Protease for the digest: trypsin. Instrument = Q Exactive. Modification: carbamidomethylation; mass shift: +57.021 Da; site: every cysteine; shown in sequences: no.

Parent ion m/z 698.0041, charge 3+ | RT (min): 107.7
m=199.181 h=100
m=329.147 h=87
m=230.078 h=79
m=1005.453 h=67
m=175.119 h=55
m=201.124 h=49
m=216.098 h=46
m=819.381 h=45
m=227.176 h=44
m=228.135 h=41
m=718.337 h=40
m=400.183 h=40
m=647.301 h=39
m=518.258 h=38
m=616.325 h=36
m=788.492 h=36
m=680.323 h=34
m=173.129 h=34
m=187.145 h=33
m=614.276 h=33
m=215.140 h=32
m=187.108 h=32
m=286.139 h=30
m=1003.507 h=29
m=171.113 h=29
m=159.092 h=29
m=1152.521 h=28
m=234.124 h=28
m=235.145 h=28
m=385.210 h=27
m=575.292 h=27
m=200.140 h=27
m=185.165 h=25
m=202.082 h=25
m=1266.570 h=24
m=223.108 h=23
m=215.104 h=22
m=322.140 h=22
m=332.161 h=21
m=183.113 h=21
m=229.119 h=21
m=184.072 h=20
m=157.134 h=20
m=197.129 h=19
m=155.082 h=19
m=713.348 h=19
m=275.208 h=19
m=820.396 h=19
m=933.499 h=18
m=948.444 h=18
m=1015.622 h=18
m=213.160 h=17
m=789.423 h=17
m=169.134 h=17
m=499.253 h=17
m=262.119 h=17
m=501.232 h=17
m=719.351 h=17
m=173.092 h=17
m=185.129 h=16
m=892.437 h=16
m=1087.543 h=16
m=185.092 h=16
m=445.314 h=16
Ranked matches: no peptide assigned
Observed mass: 2090.990 Da